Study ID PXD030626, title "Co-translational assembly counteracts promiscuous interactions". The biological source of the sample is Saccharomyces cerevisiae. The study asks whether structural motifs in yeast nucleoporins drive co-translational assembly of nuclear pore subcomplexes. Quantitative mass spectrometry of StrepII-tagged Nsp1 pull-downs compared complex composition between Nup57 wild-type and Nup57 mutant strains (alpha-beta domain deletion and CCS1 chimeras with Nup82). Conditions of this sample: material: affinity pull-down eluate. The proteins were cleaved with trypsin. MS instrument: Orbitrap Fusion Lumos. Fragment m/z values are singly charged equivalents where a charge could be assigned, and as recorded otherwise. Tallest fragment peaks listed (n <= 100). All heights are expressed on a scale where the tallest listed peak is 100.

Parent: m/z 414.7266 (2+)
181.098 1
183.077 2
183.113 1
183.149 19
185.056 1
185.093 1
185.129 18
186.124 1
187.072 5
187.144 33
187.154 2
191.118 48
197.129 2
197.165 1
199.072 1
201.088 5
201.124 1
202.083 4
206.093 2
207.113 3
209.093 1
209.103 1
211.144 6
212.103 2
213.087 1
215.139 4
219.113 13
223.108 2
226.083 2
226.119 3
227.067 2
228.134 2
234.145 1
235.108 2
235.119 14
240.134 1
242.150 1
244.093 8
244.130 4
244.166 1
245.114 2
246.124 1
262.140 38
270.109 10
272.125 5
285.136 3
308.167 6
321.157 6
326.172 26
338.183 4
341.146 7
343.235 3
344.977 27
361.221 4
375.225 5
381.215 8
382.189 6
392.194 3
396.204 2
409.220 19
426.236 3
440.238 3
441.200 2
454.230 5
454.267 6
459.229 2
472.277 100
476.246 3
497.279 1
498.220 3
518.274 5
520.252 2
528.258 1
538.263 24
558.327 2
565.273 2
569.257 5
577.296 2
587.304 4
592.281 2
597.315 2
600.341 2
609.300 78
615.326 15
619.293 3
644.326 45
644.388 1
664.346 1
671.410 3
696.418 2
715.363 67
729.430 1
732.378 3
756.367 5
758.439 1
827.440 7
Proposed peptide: LAGDPIDK (confidence 99%)
Modified residues: none
Molecular formula: C36H61N9O13
Calculated monoisotopic mass: 827.4389 Da
Precursor error: -0.3 ppm
Share of listed intensity explained: 43%
Backbone bonds with an ion: 6 of 7
Protein's organism: Saccharomyces cerevisiae
Observed mass: 827.439 Da
Order not shown by the fragments: D7-K8
Annotation: 185.129 = b2 | 242.150 = b3 | 244.093 = internal AGD | 244.130 = y2-H2O | 245.114 = y2-NH3 | 262.140 = y2 | 270.109 = internal GDP | 326.172 = internal DPI | 341.146 = internal AGDP | 375.225 = y3 | 426.236 = a5 | 441.200 = internal DPID | 454.230 = b5 | 454.267 = y4-H2O | 472.277 = y4 | 587.304 = y5 | 644.326 = y6 | 715.363 = y7